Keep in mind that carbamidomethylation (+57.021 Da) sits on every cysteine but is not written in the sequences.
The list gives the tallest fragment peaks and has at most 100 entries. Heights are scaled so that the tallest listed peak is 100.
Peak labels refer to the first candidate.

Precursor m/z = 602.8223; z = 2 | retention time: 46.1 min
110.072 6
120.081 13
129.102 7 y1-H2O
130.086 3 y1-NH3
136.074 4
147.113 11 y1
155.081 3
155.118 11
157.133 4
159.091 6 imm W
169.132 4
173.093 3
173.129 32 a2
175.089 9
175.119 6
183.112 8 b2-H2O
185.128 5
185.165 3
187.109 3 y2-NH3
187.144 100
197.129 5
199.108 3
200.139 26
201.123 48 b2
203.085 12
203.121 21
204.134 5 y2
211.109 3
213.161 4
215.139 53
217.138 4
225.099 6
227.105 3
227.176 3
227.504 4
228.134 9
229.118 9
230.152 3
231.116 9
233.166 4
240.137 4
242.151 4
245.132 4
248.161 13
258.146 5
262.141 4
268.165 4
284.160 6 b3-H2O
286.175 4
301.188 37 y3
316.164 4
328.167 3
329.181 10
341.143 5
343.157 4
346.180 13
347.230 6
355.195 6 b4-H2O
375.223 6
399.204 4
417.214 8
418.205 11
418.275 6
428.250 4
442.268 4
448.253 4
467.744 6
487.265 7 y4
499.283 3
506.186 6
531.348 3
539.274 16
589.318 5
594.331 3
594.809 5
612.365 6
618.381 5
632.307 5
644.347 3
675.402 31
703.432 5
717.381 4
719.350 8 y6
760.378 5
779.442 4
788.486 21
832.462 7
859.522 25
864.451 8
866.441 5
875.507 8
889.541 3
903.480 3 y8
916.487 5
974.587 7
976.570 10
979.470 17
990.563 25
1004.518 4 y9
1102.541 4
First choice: SLTAITMWPGK, almost certain
Chemical formula: C55H89N13O15S | Calculated monoisotopic mass: 1203.6322 Da | Explained intensity: 21% | Species: Bos taurus | Precursor neutral mass: 1203.630 Da
Probable co-eluting peptide: NLDFQDVLDK/2 at m/z 603.80, with b2 228.134, y2 262.141, y3 375.223, y5 589.318, y6 717.381, y7 864.451, y8 979.470

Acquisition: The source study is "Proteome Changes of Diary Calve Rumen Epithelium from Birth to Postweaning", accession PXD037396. Species sampled: Bos taurus. The sample: strain: Holstein; material: rumen epithelium. Proteolysis: trypsin. Instrument and fragmentation method: Q Exactive HF, HCD.